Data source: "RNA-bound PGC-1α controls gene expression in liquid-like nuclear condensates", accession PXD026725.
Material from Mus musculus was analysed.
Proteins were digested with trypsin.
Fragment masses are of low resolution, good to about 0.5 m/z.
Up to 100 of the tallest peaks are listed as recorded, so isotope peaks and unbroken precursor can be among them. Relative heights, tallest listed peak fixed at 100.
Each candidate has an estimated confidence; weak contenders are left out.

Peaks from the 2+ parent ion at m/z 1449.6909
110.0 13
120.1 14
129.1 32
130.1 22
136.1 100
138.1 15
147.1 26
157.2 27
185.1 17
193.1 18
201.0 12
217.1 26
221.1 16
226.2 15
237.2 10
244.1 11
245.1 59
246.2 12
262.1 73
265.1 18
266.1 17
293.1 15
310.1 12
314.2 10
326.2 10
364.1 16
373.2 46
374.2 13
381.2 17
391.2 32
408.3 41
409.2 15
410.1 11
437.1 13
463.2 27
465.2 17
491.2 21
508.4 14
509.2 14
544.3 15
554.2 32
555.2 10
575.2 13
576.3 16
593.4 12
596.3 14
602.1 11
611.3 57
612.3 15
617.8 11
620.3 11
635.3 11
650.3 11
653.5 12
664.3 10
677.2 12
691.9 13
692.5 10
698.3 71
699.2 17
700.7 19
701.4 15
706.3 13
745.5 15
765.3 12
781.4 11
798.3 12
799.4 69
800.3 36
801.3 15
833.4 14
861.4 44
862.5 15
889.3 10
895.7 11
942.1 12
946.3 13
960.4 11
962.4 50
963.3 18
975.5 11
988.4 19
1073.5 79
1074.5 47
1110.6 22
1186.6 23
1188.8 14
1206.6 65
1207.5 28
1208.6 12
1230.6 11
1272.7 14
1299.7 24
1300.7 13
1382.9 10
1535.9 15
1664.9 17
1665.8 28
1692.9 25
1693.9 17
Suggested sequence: AIYDIERPDLITYEPFYTSGYEDK (confident, 99%)
Chemical formula: C134H192N28O44 | Precursor mass error: +0.9 ppm | Backbone bonds with an ion: 16 of 23 | Precursor neutral mass: 2897.367 Da | Order not fixed by the main ion series: A1-I2, Y3-D4, E6-R7, P8-D9, T12-E14, P15-F16
Ions assigned: 136.1 -> Y immonium, 1073.5 -> b9, 262.1 -> y2, 698.3 -> y6, 799.4 -> y7, 1206.6 -> y10, 245.1 -> y2-NH3, 611.3 -> y5, 962.4 -> y8, 1074.5 -> b9 isotope, 373.2 -> y3-H2O, 861.4 -> b7, 800.3 -> y7 isotope, 391.2 -> y3, 554.2 -> y4, 129.1 -> y1-H2O, 1207.5 -> y10 isotope, 157.2 -> a2, 463.2 -> b4, 147.1 -> y1, 1692.9 -> b14, 1299.7 -> b11, 1186.6 -> b10, 963.3 -> y8 isotope, 1693.9 -> b14 isotope, 699.2 -> y6 isotope, 185.1 -> b2, 1664.9 -> a14, 576.3 -> b5, 862.5 -> b7 isotope, 1535.9 -> a13, 612.3 -> y5 isotope, 120.1 -> F immonium, 1300.7 -> b11 isotope, 244.1 -> y2-H2O, 555.2 -> y4 isotope